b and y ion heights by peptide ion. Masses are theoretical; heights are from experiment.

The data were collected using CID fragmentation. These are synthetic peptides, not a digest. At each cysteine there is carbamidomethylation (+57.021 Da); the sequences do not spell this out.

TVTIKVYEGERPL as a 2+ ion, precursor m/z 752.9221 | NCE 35
229.155 3 "y2"
302.171 4 "b3"
350.685 1 "y6++"
385.256 6 "y3"
403.245 1 "b7++"
415.255 3 "b4"
481.751 2 "y8++"
496.277 2 "b9++"
514.298 5 "y4"
543.350 4 "b5"
545.798 8 "y9++"
571.320 19 "y5"
602.340 10 "y10++"
638.848 25 "b11++"
642.419 18 "b6"
652.864 21 "y11++"
687.375 100 "b12++"
700.362 11 "y6"
702.398 5 "y12++"
805.482 4 "b7"
863.426 40 "y7"
934.524 6 "b8"
962.494 38 "y8"
991.546 2 "b9"
1090.589 21 "y9"
1120.589 3 "b10"
1203.673 3 "y10"
1276.690 8 "b11"
1304.721 4 "y11"

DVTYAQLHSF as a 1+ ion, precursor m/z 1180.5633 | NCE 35
390.177 11 "y3"
479.214 2 "b4"
503.261 9 "y4"
550.251 5 "b5"
631.320 8 "y5"
678.309 8 "b6"
702.357 10 "y6"
791.393 41 "b7"
865.420 13 "y7"
928.452 96 "b8"
966.468 17 "y8"
1015.484 100 "b9"
1065.536 21 "y9"

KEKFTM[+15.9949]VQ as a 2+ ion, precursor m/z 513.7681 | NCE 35
147.076 10 "y1"
246.145 12 "y2"
258.145 15 "b2"
385.199 6 "y6++"
386.240 15 "b3"
391.199 10 "b6++"
393.180 10 "y3"
440.733 27 "b7++"
449.721 19 "y7++"
494.228 58 "y4"
533.308 12 "b4"
634.356 10 "b5"
641.296 17 "y5"
769.391 21 "y6"
781.391 17 "b6"
880.460 100 "b7"
898.434 40 "y7"